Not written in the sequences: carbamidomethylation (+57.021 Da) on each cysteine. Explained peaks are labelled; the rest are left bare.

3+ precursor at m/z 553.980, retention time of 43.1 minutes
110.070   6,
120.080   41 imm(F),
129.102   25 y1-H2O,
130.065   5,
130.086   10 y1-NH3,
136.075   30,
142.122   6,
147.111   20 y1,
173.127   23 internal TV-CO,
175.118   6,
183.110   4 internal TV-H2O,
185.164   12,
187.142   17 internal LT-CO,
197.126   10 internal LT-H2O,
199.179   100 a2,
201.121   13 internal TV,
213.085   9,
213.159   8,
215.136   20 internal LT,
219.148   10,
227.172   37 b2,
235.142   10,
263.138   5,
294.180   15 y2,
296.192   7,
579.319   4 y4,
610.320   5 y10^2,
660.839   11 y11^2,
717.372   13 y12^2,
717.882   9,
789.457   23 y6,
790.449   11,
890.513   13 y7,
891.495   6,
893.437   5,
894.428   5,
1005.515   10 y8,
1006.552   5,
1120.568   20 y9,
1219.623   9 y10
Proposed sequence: IILTVDDTPIREFK
Estimated confidence: near certain, 99%
Elemental formula: C76H126N18O23
Calculated mass: 1658.9243 Da
Intensity explained: 74%
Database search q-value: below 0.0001
Protein match: Xyloglucan endotransglucosylase/hydrolase protein 24 (XTH24, P24806)
Protein positions: 152-165

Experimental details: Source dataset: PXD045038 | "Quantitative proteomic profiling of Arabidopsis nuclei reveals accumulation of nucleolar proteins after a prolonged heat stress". Source species: Arabidopsis thaliana. Conditions of this sample: strain: Col-0; material: seedling nuclei; time: 15-day-old seedlings; medium: MS medium with 1% sucrose; extract: nuclear protein extract. Digestion was done with trypsin. The measurements were made on Q Exactive Plus.